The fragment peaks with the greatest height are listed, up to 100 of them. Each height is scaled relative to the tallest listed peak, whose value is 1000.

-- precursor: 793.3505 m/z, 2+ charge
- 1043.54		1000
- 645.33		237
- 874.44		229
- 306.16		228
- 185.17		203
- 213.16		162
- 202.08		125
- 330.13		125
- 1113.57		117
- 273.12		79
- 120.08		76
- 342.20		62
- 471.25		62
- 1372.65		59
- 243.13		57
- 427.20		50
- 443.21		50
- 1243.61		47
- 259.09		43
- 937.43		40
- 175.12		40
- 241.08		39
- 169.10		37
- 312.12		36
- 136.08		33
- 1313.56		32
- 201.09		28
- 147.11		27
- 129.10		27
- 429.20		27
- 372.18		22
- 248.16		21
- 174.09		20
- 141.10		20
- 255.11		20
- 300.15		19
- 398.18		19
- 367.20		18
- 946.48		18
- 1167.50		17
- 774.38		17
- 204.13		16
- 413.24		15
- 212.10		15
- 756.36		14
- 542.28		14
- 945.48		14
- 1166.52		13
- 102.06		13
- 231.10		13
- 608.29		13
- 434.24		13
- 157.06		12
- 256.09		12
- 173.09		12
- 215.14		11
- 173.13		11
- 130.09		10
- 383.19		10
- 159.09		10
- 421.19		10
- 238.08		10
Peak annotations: y(1) +K (147.11), y(2) +T (248.16), y(3) +W (434.24), y(5) +PN (645.33), y(6) +E (774.38), y(7) +Y (937.43), y(9) +DN (1166.52), y(10) +F (1313.56), b(2) +NS (202.08), b(3) +A (273.12), y(1)-H2O (129.10), y(1)-NH3 (130.09), y(6)-H2O (756.36), b(3)-H2O (255.11), b(3)-NH3 (256.09), a(2) (174.09), int. PNW (398.18), immonium E (102.06), immonium F (120.08), immonium Y (136.08), immonium W (159.09)
Sequence: NSAFDNYEPNWTK, probability 99%
PTMs: none
Theoretical neutral mass: 1584.6845 Da
Mass error: +1.2 ppm
Backbone bonds with an ion: 9 of 12
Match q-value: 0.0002
Protein: Uncharacterized protein (Tb03.5L5.770, Q580S1)
Organism: Trypanosoma brucei
Order taken from the database: N1-S2, D5-N6, P9-N10

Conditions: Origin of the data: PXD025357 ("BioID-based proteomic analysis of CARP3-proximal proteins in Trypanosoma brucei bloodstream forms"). This sample is of Trypanosoma brucei origin. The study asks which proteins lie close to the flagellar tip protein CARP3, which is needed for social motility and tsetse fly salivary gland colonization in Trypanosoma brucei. Sample conditions: material: cells; time: bloodstream form. The digest was prepared with trypsin. The peptides were measured on Q Exactive. Multiply charged fragments may be listed at their singly charged m/z, since the data were charge-deconvoluted.